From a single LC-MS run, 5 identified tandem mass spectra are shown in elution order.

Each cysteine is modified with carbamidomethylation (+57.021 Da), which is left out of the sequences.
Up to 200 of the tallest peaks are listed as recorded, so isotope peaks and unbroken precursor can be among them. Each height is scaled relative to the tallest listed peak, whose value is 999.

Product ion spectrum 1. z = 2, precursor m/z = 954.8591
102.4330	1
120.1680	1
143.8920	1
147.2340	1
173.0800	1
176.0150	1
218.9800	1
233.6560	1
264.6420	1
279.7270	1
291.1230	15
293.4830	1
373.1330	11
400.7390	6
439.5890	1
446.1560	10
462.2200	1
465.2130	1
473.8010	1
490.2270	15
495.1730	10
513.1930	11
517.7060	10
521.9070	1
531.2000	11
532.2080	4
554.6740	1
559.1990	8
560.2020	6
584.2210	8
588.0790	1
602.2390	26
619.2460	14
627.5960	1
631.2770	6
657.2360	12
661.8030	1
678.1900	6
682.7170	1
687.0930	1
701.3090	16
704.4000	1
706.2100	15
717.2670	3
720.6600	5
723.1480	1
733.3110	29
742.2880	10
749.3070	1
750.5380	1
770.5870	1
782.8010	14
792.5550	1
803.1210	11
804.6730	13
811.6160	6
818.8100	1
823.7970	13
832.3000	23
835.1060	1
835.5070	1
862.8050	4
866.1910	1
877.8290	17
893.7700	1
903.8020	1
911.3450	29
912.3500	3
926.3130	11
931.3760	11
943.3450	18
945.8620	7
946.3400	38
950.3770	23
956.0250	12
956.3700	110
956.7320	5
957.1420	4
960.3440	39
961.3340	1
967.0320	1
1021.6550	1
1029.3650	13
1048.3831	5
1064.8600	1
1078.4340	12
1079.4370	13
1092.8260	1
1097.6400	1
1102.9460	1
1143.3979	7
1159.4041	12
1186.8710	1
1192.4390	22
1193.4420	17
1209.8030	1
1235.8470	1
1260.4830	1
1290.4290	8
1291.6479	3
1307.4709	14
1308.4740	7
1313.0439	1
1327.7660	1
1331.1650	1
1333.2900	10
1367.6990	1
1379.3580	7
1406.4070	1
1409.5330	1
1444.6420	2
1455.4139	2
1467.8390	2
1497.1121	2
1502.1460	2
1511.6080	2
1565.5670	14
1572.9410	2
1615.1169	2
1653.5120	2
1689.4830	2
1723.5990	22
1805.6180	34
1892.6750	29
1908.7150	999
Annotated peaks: y4 = 490.2270 | y6 = 733.3110 | y9 = 1078.4340 | y11 = 1307.4709 | y14++ = 782.8010 | y17++ = 911.3450 | b6 = 531.2000 | b7 = 602.2390 | b8 = 717.2670 | b10 = 960.3440 | y8-H2O = 931.3760 | b6-H2O = 513.1930 | b7-H2O = 584.2210 | b10-NH3 = 943.3450 | b11-H2O = 1029.3650 | b12-NH3 = 1159.4041 | precursor-H2O++ = 945.8620 | precursor-NH3++ = 946.3400 | precursor = 1908.7150 | b6 isotope = 532.2080 | y9 isotope = 1079.4370 | y11 isotope = 1308.4740
Top hit: SAADADADNESENEEADR
Probability: 90%
PTMs: none
Explained intensity: 67%
Organism: Periconia digitata

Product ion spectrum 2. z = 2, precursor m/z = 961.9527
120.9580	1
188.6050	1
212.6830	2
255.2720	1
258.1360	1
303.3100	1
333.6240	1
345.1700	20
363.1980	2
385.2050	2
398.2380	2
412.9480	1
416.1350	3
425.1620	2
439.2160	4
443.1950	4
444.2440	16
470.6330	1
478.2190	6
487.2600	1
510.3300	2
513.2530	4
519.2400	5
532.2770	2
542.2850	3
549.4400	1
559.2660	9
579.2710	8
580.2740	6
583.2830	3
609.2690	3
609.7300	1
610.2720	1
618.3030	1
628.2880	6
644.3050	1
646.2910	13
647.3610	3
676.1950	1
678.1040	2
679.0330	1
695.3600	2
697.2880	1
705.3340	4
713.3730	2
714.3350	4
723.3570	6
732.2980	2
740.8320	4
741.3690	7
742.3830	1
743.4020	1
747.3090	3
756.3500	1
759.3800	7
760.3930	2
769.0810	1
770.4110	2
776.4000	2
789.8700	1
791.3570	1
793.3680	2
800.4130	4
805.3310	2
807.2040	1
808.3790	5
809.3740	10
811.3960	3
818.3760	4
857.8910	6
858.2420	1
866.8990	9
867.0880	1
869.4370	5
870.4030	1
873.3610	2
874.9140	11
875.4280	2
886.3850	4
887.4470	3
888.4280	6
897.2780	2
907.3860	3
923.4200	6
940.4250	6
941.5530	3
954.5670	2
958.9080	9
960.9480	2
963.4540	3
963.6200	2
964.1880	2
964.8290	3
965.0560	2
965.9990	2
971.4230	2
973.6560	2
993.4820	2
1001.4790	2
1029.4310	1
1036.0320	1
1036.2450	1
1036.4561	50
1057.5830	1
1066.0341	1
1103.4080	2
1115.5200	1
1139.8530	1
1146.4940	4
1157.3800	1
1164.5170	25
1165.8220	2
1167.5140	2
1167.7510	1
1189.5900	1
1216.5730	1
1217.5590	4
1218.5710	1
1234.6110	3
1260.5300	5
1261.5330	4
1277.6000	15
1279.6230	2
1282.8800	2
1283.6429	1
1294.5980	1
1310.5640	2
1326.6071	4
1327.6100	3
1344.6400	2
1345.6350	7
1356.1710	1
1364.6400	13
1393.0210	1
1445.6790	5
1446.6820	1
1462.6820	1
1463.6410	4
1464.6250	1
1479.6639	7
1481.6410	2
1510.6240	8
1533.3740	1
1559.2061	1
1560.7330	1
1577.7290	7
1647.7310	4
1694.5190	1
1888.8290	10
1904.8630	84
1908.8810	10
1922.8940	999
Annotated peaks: y3 = 363.1980 | y4 = 478.2190 | y5 = 579.2710 | y7 = 808.3790 | y9 = 1036.4561 | y10 = 1164.5170 | y11 = 1277.6000 | y12 = 1364.6400 | y13 = 1479.6639 | y14++ = 789.8700 | y16++ = 874.9140 | b4 = 345.1700 | b5 = 444.2440 | b6 = 559.2660 | b7 = 646.2910 | b8 = 759.3800 | b9 = 887.4470 | b10 = 1001.4790 | b11 = 1115.5200 | b12 = 1216.5730 | b13 = 1344.6400 | b14 = 1445.6790 | b15 = 1560.7330 | b16 = 1647.7310 | y7-NH3 = 791.3570 | y10-H2O = 1146.4940 | b7-H2O = 628.2880 | b8-H2O = 741.3690 | b9-H2O = 869.4370 | b9-NH3 = 870.4030 | b13-H2O = 1326.6071 | a7 = 618.3030 | precursor = 1922.8940 | y5 isotope = 580.2740 | b13-H2O isotope = 1327.6100 | b14 isotope = 1446.6820
Top hit: SSGLVDSLQNNTQTDSTR
Probability: 90%
PTMs: none
Explained intensity: 78%
Organism: Periconia digitata
Cleavage: one end was not made by the enzyme

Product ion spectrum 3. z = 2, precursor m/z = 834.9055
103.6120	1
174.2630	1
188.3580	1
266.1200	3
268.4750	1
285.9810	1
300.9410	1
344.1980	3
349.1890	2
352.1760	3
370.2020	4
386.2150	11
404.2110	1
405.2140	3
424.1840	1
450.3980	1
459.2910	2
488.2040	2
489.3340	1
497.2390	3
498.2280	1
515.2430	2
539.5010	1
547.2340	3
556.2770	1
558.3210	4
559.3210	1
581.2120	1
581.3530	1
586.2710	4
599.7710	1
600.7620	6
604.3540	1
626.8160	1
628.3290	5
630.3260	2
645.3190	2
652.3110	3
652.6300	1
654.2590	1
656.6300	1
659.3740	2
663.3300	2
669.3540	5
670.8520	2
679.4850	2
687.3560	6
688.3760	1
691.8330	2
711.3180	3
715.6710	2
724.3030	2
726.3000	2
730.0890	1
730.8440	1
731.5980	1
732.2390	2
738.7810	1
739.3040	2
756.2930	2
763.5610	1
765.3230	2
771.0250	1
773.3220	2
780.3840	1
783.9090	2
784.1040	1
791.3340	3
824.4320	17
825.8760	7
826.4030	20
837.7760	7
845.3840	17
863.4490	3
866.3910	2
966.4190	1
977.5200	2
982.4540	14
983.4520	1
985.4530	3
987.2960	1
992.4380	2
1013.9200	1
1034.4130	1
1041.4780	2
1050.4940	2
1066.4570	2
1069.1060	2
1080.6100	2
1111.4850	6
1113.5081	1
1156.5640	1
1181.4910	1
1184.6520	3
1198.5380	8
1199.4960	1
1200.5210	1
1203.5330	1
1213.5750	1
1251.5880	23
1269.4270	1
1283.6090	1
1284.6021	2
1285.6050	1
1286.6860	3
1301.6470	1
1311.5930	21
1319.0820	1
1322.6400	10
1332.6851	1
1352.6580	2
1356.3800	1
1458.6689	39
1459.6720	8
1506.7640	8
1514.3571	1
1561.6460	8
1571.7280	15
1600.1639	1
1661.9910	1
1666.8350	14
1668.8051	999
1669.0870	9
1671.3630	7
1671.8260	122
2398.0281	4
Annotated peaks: y3 = 386.2150 | y5 = 628.3290 | y7 = 845.3840 | y8 = 982.4540 | y9 = 1111.4850 | y10 = 1198.5380 | y10++ = 599.7710 | y11 = 1311.5930 | y12 = 1458.6689 | y13 = 1571.7280 | b5 = 558.3210 | b6 = 687.3560 | b7 = 824.4320 | b9 = 1041.4780 | b11 = 1283.6090 | y4-H2O = 497.2390 | y4-NH3 = 498.2280 | y9-H2O++ = 547.2340 | y10-NH3 = 1181.4910 | b6-H2O = 669.3540 | b8-H2O = 863.4490 | a6 = 659.3740 | precursor-NH3++ = 826.4030 | precursor = 1668.8051 | b5 isotope = 559.3210 | y8 isotope = 983.4520 | b11 isotope = 1284.6021 | b11 2nd isotope = 1285.6050 | y12 isotope = 1459.6720
Top hit: PIFLSEHGCIEPNR
Probability: 90%
PTMs: only the fixed ones
Explained intensity: 78%
Organism: Periconia digitata

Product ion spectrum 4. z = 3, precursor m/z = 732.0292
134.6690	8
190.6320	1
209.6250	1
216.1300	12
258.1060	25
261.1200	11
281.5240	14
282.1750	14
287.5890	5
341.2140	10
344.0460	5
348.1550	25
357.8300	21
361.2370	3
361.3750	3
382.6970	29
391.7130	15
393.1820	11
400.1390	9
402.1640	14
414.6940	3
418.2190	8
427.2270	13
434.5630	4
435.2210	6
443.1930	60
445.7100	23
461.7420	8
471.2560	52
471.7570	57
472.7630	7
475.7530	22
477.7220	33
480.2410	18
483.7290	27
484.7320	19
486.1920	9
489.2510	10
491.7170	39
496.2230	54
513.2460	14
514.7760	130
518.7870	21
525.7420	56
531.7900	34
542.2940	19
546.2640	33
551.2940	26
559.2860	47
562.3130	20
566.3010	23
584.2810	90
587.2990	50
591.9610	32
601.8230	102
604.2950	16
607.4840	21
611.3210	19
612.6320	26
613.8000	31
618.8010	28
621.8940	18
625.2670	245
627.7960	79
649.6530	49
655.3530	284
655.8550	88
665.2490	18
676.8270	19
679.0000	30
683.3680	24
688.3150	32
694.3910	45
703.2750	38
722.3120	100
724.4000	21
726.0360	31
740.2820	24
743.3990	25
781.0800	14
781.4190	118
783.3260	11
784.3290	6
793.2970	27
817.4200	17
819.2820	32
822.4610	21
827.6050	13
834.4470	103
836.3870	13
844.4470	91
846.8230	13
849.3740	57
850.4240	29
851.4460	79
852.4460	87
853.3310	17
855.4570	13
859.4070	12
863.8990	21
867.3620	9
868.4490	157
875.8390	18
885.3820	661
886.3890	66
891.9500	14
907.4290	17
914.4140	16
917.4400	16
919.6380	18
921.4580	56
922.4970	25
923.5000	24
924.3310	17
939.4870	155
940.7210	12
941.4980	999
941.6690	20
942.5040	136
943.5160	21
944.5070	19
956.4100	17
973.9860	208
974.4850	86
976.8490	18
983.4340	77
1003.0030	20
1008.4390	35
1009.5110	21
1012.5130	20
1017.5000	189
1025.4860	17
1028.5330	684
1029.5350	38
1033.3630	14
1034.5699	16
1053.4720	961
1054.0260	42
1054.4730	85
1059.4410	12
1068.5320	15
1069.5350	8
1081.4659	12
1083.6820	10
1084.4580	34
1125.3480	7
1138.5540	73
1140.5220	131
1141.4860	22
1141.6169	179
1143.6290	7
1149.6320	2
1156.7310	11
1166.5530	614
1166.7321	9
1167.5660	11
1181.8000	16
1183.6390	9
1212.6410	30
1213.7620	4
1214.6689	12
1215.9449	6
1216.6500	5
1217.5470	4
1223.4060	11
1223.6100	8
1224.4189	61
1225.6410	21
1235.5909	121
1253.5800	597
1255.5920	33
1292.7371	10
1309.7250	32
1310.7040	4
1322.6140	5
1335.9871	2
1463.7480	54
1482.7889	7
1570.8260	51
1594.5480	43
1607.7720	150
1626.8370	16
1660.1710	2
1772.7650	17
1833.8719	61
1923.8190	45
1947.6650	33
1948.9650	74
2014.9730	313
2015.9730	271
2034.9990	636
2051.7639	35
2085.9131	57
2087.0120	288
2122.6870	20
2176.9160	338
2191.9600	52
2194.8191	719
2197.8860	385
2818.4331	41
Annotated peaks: y6 = 587.2990 | y7 = 743.3990 | y8 = 844.4470 | y9 = 941.4980 | y9++ = 471.2560 | y10 = 1028.5330 | y10++ = 514.7760 | y11 = 1141.6169 | y12 = 1212.6410 | y13 = 1309.7250 | y13++ = 655.3530 | b4 = 496.2230 | b5 = 625.2670 | b6 = 722.3120 | b7 = 885.3820 | b7++ = 443.1930 | b8++ = 491.7170 | b9 = 1053.4720 | b10 = 1166.5530 | b11 = 1253.5800 | b14 = 1607.7720 | b16 = 1833.8719 | b16++ = 917.4400 | b17++ = 973.9860 | b18++ = 1017.5000 | y11-H2O++ = 562.3130 | b7-H2O = 867.3620 | b11-H2O = 1235.5909 | b19-H2O = 2087.0120 | a10 = 1138.5540 | precursor-H2O+++ = 726.0360 | internal PY = 261.1200 | internal PYPAI = 542.2940 | y9++ isotope = 471.7570 | y13++ isotope = 655.8550 | b7 isotope = 886.3890 | y9 isotope = 942.5040 | b17++ isotope = 974.4850 | y10 isotope = 1029.5350 | b9 isotope = 1054.4730 | b10 isotope = 1167.5660
Top hit: TWHAEPYPAISPTRPELSAA
Probability: 99%
PTMs: none
Explained intensity: 53%
Organism: Periconia digitata
Cleavage: one end was not made by the enzyme

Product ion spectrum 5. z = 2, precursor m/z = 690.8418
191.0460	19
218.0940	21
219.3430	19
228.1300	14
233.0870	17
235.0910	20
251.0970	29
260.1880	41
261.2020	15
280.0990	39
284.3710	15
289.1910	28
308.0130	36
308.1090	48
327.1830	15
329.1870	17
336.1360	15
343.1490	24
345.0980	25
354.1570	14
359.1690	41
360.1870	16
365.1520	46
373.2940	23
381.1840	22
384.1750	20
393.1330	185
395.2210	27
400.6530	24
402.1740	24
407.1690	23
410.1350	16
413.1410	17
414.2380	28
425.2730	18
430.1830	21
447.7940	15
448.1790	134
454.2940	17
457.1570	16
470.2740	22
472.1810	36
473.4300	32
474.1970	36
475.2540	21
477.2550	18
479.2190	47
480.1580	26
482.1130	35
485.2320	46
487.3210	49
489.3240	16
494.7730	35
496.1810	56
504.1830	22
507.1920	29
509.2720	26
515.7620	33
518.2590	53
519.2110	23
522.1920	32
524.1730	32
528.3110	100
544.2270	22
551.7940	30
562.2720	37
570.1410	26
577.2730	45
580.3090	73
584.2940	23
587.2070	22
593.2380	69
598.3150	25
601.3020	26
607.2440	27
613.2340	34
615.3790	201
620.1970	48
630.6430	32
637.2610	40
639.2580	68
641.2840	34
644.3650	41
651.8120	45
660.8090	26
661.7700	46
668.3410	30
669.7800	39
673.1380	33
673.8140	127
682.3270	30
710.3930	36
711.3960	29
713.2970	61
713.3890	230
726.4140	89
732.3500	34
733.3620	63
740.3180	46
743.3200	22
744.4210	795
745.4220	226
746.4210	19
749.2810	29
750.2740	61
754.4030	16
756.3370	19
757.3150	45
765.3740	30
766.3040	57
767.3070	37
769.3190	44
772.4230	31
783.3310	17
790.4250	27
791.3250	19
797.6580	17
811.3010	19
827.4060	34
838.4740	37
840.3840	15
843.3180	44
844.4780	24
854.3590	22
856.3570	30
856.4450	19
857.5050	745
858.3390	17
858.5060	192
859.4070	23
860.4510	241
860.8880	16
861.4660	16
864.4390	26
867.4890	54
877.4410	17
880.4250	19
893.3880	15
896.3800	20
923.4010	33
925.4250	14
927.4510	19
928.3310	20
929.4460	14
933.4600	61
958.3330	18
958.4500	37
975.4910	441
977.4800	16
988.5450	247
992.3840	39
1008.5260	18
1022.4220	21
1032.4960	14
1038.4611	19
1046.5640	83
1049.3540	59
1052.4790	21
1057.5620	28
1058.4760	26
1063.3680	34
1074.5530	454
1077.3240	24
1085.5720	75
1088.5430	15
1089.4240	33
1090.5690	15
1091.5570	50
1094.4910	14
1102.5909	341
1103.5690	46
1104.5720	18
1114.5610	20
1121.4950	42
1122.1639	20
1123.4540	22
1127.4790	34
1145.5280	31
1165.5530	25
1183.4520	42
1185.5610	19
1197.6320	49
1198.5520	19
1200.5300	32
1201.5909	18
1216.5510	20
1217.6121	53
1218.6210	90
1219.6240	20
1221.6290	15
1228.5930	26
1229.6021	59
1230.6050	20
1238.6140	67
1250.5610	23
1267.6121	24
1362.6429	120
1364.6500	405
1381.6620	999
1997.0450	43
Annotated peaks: y4 = 487.3210 | y5 = 615.3790 | y6 = 744.4210 | y7 = 857.5050 | y8 = 988.5450 | y8++ = 494.7730 | y9 = 1102.5909 | y9++ = 551.7940 | y10 = 1217.6121 | b4 = 524.1730 | b5 = 637.2610 | b6 = 766.3040 | b9 = 1121.4950 | y6-H2O = 726.4140 | b6-NH3 = 749.2810 | b10-H2O = 1216.5510 | a4 = 496.1810 | precursor-NH3++ = 682.3270 | internal DNML = 474.1970 | internal LEQN = 485.2320 | y6 isotope = 745.4220 | y6 2nd isotope = 746.4210 | b6 isotope = 767.3070 | y7 isotope = 858.5060
Top hit: YDNMLEQNLIK
Probability: 99%
PTMs: none
Explained intensity: 29%
Organism: Periconia digitata
Cleavage: one end was not made by the enzyme

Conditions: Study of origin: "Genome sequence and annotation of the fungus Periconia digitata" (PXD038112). This one is from Periconia digitata. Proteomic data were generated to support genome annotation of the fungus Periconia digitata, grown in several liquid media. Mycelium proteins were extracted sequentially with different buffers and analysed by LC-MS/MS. Conditions of this sample: strain: Y3 (CNCM I-4278); material: mycelium. Proteins were digested with trypsin. Instrument for these spectra: timsTOF Pro.